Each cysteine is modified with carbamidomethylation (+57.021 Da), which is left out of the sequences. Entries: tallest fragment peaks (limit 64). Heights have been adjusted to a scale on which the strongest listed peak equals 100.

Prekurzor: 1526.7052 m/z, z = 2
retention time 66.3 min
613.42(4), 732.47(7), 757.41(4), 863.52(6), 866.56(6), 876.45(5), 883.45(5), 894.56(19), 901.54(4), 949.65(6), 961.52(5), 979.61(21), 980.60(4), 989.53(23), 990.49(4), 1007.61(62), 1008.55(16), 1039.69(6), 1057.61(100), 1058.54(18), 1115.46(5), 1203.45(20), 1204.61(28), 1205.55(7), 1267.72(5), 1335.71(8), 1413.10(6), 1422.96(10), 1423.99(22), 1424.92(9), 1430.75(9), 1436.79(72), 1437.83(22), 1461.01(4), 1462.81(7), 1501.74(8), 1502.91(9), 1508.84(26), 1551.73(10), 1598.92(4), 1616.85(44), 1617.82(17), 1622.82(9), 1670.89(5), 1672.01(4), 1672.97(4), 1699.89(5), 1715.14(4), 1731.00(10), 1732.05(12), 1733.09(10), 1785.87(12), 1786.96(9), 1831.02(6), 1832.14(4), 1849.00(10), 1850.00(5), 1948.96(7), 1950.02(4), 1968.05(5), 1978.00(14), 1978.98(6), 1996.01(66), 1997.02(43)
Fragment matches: 732.47 y6, 863.52 y7, 1057.61 y9, 1204.61 y10, 1335.71 y11, 1436.79 y12, 1551.73 y13, 1622.82 y14, 1785.87 y15, 1948.96 y16, 613.42 b6, 757.41 b8, 894.56 b9, 1007.61 b10, 1267.72 b12, 1430.75 b13, 1501.74 b14, 1616.85 b15, 1849.00 b17, 1996.01 b18, 1039.69 y9-H2O, 876.45 b9-H2O, 989.53 b10-H2O, 1598.92 b15-H2O, 1699.89 b16-H2O, 1831.02 b17-H2O, 1978.00 b18-H2O, 866.56 a9, 979.61 a10, 1968.05 a18, 990.49 b10-H2O iso1, 1008.55 b10 iso1, 1058.54 y9 iso1, 1205.55 y10 iso1, 1437.83 y12 iso1, 1502.91 b14 iso1, 1617.82 b15 iso1, 1786.96 y15 iso1, 1832.14 b17-H2O iso1, 1850.00 b17 iso1, 1950.02 y16 iso1, 1997.02 b18 iso1
Peptide: GGLFHTSGHLPYYADTMFPPMLADEER [0.99]
Modified residues: none
Monoisotopic mass: 3051.3895 Da
Intensity explained: 80%
Cleavages seen: 14 of 26
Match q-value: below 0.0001
Organism: Cutibacterium granulosum
Observed mass: 3051.396 Da
Stretches of unproven order: G1-T6, S7-G8, L22-R27

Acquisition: In terms of species, the sample is from Cutibacterium granulosum DSM 20700. Proteins were cut into peptides with trypsin. MS2 spectra: CID, acquired on Orbitrap Fusion Lumos. Fragment m/z values are accurate only to about 0.5.